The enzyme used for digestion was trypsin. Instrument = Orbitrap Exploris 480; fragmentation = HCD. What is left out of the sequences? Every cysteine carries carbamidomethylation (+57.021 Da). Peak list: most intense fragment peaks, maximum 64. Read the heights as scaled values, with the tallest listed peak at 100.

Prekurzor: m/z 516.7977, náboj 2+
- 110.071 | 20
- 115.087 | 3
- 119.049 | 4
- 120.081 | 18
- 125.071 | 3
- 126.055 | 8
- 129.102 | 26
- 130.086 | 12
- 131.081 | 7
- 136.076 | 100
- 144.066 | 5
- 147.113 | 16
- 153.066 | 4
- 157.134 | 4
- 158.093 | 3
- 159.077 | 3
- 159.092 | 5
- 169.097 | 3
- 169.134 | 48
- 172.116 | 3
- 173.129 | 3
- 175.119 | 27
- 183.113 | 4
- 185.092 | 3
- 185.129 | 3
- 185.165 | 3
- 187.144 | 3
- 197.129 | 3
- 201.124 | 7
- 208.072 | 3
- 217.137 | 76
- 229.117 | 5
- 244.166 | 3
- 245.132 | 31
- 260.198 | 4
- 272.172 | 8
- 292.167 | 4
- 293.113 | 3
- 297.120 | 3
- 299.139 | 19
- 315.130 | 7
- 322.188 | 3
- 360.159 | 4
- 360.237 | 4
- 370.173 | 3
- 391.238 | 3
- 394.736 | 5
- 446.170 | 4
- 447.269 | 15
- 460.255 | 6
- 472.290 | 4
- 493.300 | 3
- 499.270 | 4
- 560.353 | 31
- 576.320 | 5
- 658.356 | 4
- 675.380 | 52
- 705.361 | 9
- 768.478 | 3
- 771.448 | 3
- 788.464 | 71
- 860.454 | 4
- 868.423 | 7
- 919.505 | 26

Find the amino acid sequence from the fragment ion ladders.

The precursor ion at m/z 516.7977 carries charge 2+, so its neutral mass is 1031.581 Da.

Reading from the C-terminal end, the y series starts at water plus a proton (19.018):
y1 175.119: +156.101 = R
y3 360.237: +185.118 = a gap that could be G + K
y4 447.269: +87.032 = S
y5 560.353: +113.084 = L/I
y6 675.380: +115.027 = D
y7 788.464: +113.084 = L/I
y8 919.505: +131.041 = M
The gap from the last y ion to the whole peptide (MH+) is 113.08, which corresponds to L/I

That gives LMLDLS[185.118 Da]R; these steps do not settle the rest. Read L as L or I.

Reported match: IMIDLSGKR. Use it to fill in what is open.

185.118 = GK (calculated 185.116)
The whole peptide comes to 1031.580 Da, against 1031.581 measured.

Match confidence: 99%
Matched peaks: 217.137 -> a2, 788.464 -> y7, 675.380 -> y6, 245.132 -> b2, 560.353 -> y5, 175.119 -> y1, 919.505 -> y8, 447.269 -> y4, 201.124 -> int. LS, 460.255 -> y8(2+), 394.736 -> y7(2+), 229.117 -> int. ID, 360.159 -> int. MID, 183.113 -> int. LS-H2O, 360.237 -> y3, 658.356 -> y6-NH3, 158.093 -> y1-NH3, 173.129 -> int. LS-CO